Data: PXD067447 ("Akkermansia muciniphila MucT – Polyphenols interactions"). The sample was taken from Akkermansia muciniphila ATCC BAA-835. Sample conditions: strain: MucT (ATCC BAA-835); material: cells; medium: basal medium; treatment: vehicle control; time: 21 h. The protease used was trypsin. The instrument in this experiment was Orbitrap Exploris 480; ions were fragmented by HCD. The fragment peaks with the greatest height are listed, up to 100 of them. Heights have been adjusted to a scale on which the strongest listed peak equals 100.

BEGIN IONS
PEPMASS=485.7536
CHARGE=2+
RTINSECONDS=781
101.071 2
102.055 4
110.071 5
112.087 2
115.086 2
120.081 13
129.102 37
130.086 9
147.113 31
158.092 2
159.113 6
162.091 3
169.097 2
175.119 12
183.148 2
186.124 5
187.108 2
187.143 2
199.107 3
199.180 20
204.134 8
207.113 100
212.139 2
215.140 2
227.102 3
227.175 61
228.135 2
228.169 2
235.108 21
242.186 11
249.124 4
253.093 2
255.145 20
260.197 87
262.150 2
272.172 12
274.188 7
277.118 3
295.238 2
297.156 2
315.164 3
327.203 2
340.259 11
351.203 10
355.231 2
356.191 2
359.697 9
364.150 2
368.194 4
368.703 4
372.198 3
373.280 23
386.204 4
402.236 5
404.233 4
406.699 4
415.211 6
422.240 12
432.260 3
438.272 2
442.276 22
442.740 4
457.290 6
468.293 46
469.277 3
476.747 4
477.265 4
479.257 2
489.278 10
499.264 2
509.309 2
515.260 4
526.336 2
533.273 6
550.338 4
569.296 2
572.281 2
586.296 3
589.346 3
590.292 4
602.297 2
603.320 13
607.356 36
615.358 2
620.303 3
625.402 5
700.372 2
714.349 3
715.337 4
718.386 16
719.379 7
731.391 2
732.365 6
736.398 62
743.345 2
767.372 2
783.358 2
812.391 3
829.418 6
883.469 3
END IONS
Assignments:
y1	147.113
y2	204.134
y3	351.203
y4	422.240
y5	550.338
y6	607.356
y7	736.398
y7++	368.703
y8	883.469
b2	235.108
b3	364.150
b6	620.303
b7	767.372
y1-H2O	129.102
y1-NH3	130.086
y2-H2O	186.124
y2-NH3	187.108
y7-H2O	718.386
y7-H2O++	359.697
b6-H2O	602.297
a2	207.113
precursor-H2O++	476.747
int(EGK-H2O)	297.156
int(EGK)	315.164
int(EGKA)	386.204
imm(E)	102.055
imm(F)	120.081
Call: SFEGKAFGK
Conf.: very strong
Modified residues: none; Elemental formula: C45H67N11O13; Monoisotopic mass: 969.4920 Da; Precursor error: +0.7 ppm; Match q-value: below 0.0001; Source protein: Thioredoxin domain-containing protein (Amuc_1484, B2UL33); Location: 290-298; Species: Akkermansia muciniphila; Neutral mass: 969.493 Da; Stretches of unproven order: none